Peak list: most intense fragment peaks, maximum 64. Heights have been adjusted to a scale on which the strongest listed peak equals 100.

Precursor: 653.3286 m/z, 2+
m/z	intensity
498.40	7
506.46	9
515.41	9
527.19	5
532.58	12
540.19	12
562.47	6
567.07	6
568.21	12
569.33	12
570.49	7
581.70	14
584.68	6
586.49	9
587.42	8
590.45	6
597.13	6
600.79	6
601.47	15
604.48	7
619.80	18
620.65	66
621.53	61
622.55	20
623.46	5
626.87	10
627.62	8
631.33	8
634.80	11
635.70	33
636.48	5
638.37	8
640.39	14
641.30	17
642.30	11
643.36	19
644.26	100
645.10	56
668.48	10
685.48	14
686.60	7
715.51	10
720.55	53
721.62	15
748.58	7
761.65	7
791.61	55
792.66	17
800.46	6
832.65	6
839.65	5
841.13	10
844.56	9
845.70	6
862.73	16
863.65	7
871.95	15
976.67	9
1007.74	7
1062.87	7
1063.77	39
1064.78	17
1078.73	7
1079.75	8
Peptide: IESNAAVDAM(ox)LR
Chance of being right: 0.99
Formula: C53H92N16O20S | Theoretical neutral mass: 1304.6395 Da | Precursor error: +2.4 ppm | Explained intensity: 50% | Backbone bonds with an ion: 8 of 11
Peak labels: 498.40 b_5-NH3; 506.46 y_4; 515.41 b_5; 532.58 y_10 2+; 586.49 b_6; 597.13 y_11 2+; 604.48 y_5-NH3; 621.53 y_5; 622.55 y_5 isotope; 644.26 parent-H2O 2+; 668.48 b_7-NH3; 685.48 b_7; 686.60 b_7 isotope; 720.55 y_6; 721.62 y_6 isotope; 791.61 y_7; 792.66 y_7 isotope; 800.46 b_8; 862.73 y_8; 863.65 y_8 isotope; 976.67 y_9; 1063.77 y_10; 1064.78 y_10 isotope

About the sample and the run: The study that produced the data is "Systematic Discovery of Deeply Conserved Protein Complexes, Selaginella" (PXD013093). The sample was sourced from Selaginella moellendorffii. Sample details: run type: fraction series; material: green tissue; extract: native protein extract, size exclusion chromatography; fraction: SEC fraction 20. Enzyme used for proteolysis: trypsin. The instrument in this experiment was Orbitrap Fusion Lumos. MS2 resolution: low (0.5 m/z tolerance).